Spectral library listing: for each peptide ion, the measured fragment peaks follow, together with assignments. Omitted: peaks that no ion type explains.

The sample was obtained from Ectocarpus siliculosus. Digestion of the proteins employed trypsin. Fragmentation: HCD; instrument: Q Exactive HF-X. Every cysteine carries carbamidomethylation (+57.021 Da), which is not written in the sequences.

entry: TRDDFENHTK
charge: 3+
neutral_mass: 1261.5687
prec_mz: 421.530
mz: [102.056,110.072,112.087,120.081,129.103,130.087,147.113,244.609,248.161,385.222,482.234,488.210,499.264,635.281,878.361]
height: [0.30,0.23,0.14,0.61,1.00,0.39,0.61,0.08,0.09,0.06,0.06,0.49,0.09,0.19,0.08]
assignment: ["imm(E)","imm(H)","imm(R-17)","imm(F)","y(1)-18","y(1)-17","y(1)","b(4)^2","y(2)","y(3)","y(4)-17","b(4)","y(4)","b(5)","b(7)"]
Est. probability: 99%

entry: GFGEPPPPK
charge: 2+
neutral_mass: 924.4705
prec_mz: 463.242
mz: [70.066,84.045,84.082,102.055,120.081,129.102,130.087,147.113,177.102,205.097,262.119,341.219,535.322]
height: [0.28,0.09,0.23,0.13,0.77,1.00,0.09,0.26,0.31,0.12,0.06,0.11,0.17]
assignment: ["imm(P)","imm(E-18)","imm(K-17)","imm(E)","imm(F)","y(1)-18","y(1)-17","y(1)","a(2)","b(2)","b(3)","y(3)","y(5)"]
Est. probability: 98%

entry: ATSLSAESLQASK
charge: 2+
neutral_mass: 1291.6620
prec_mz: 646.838
mz: [129.102,130.086,145.097,147.113,155.082,173.092,234.145,242.114,260.126,305.182,355.198,433.241,551.791,633.358,762.399,833.437,902.457,920.468,1033.554,1120.586]
height: [0.52,0.23,0.39,0.53,0.24,0.42,0.18,0.87,0.18,0.25,0.19,0.20,0.14,0.27,0.31,0.46,0.09,1.00,0.14,0.26]
assignment: ["y(1)-18","y(1)-17","a(2)","y(1)","b(2)-18","b(2)","y(2)","b(3)-18","b(3)","y(3)","b(4)-18","y(4)","y(11)-18^2","y(6)","y(7)","y(8)","y(9)-18","y(9)","y(10)","y(11)"]
Est. probability: 99%

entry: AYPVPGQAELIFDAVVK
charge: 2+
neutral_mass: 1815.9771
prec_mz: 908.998
mz: [129.102,130.086,136.076,147.113,155.081,169.133,197.128,207.113,235.107,246.181,261.123,283.140,332.160,354.176,403.235,416.286,431.229,483.219,531.315,596.304,607.840,678.382,685.373,693.884,743.424,791.470,791.946,904.552,1033.596,1104.630,1289.709,1386.761,1485.837,1582.893]
height: [0.07,0.04,0.23,0.12,0.05,0.73,0.39,0.24,0.38,0.11,0.04,0.23,0.67,0.13,0.10,0.10,0.09,0.12,0.06,0.15,0.03,0.18,0.10,1.00,0.05,0.13,0.07,0.14,0.11,0.15,0.09,0.90,0.04,0.06]
assignment: ["y(1)-18","y(1)-17","imm(Y)","y(1)","int(PG)","int(PV-28)","int(PV)","a(2)","b(2)","y(2)","int(YP)","int(PGQ)","b(3)","int(PGQA)","a(4)","y(4)","b(4)","int(PGQAE)","y(5)","int(PGQAEL)","y(11)-18^2","y(6)","y(13)-17^2","y(13)^2","y(14)^2","y(7)","y(15)^2","y(8)","y(9)","y(10)","y(12)","y(13)","y(14)","y(15)"]
Est. probability: 99%